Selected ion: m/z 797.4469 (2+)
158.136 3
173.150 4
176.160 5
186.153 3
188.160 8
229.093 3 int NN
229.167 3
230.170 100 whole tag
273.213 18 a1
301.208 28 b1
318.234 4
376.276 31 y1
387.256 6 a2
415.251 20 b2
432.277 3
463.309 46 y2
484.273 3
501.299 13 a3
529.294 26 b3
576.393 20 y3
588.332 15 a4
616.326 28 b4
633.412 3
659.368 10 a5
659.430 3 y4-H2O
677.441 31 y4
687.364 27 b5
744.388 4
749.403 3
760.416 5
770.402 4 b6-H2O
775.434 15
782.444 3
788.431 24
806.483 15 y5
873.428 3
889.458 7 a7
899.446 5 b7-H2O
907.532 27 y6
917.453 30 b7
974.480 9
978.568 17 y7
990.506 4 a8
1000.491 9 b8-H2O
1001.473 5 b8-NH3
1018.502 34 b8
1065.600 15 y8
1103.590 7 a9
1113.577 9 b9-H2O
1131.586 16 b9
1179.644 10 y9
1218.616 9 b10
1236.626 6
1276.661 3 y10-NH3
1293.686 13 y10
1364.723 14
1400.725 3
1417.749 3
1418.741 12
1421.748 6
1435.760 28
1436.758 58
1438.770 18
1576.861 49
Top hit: [+229.1629]-ANNSATETISK[+229.1629]
Est. probability: 0.99
Competing matches: -
PTMs: a TMT 6/10/11-plex tag on the N-terminus and a TMT 6/10/11-plex tag on K11 | Bonds covered: 10 of 10 | Neutral mass: 1592.879 Da | Stretches of unproven order: none

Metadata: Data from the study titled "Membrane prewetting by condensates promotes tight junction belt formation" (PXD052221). The origin of the sample is Canis lupus familiaris. Sample details: strain: MDCK-II. The protease used was trypsin. MS used: Orbitrap Fusion Lumos.